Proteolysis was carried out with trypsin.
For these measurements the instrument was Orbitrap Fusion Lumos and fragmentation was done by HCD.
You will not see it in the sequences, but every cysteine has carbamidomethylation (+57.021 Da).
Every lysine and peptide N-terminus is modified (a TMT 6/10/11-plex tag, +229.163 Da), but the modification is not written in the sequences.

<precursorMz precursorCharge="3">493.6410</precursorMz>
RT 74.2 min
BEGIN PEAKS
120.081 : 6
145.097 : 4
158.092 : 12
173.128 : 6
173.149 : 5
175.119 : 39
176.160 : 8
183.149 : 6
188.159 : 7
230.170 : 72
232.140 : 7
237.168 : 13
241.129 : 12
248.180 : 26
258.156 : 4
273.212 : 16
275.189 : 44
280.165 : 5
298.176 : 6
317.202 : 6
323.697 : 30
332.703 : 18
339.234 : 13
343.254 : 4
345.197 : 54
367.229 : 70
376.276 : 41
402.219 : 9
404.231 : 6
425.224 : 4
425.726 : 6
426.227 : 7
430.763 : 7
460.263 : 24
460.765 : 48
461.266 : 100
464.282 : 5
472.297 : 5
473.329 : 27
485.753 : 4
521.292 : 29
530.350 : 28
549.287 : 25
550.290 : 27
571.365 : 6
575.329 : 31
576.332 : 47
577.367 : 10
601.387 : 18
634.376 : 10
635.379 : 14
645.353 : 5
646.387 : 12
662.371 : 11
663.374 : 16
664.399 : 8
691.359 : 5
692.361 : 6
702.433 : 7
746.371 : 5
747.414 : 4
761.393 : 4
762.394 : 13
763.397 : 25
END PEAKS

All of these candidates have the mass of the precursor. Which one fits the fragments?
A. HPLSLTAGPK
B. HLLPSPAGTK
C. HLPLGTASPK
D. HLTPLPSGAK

Chosen: A (HPLSLTAGPK).

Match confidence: secure
Assignments: [(230.170, "whole tag"), (237.168, "y2++"), (280.165, "PLS-H2O internal"), (298.176, "PLS internal"), (323.697, "b4-H2O++"), (332.703, "b4++"), (339.234, "a1"), (367.229, "b1"), (376.276, "y1"), (430.763, "b6-H2O++"), (464.282, "b2"), (473.329, "y2"), (530.350, "y3"), (577.367, "b3"), (601.387, "y4"), (646.387, "b4-H2O"), (664.399, "b4"), (702.433, "y5")]